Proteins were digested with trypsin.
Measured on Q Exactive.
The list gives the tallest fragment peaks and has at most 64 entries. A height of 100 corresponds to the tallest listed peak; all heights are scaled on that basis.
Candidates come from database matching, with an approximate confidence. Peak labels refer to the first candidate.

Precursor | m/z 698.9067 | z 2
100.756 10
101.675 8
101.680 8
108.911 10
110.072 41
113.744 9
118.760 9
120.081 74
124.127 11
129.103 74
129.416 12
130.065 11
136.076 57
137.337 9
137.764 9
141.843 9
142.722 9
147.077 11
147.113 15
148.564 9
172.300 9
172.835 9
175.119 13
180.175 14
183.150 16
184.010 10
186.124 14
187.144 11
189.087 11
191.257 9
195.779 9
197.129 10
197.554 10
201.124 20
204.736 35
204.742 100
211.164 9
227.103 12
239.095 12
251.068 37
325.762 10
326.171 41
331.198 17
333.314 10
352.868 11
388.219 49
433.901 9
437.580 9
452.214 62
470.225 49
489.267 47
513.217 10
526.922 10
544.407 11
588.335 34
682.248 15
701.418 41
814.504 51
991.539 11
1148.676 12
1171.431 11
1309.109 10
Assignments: 129.103 -> y1-H2O | 147.113 -> y1 | 197.129 -> a2 | 326.171 -> b3 | 331.198 -> y3 | 388.219 -> y4 | 452.214 -> b5-H2O | 470.225 -> b5 | 489.267 -> y5 | 588.335 -> y6 | 701.418 -> y7 | 814.504 -> y8
Assignment: [Gln->pyro-Glu]-QLTSGLLLVTGPSK
Match probability: 99%
Mods: cyclisation to pyroglutamate on the N-terminus | Residues the ladder does not order: Q1-T3, S4-G5, P12-S13